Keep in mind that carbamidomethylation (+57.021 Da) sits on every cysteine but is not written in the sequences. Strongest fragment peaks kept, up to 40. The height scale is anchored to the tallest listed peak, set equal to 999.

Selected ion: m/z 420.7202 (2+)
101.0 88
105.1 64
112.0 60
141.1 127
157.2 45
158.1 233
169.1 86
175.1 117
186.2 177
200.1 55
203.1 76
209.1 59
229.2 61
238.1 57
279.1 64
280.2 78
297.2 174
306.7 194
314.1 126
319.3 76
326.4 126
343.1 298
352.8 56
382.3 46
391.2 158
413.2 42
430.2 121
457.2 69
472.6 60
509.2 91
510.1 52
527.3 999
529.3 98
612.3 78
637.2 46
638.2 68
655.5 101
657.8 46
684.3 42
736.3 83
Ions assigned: 157.2 = y1-H2O, 158.1 = a2 or y1-NH3, 169.1 = b2-NH3, 175.1 = y1, 186.2 = b2, 229.2 = y2-NH3, 297.2 = b3-NH3, 314.1 = b3, 343.1 = y3, 413.2 = y4-NH3, 430.2 = y4, 509.2 = y5-H2O, 527.3 = y5, 655.5 = y6
Call: NAQPSPAR [0.99]
Modified residues: none
Formula: C34H57N13O12
Matched intensity: 57%
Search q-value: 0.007
Precursor neutral mass: 839.426 Da

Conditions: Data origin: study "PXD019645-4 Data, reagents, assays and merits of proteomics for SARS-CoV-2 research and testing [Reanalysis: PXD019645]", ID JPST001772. Cell lysates digested, fractionated, analysed by LC-MS/MS on an Orbitrap Fusion Lumos. Proteins were cut into peptides with trypsin. The mass spectrometer used for acquisition was Orbitrap Fusion Lumos. The fragment scans are low resolution (about ±0.5 m/z).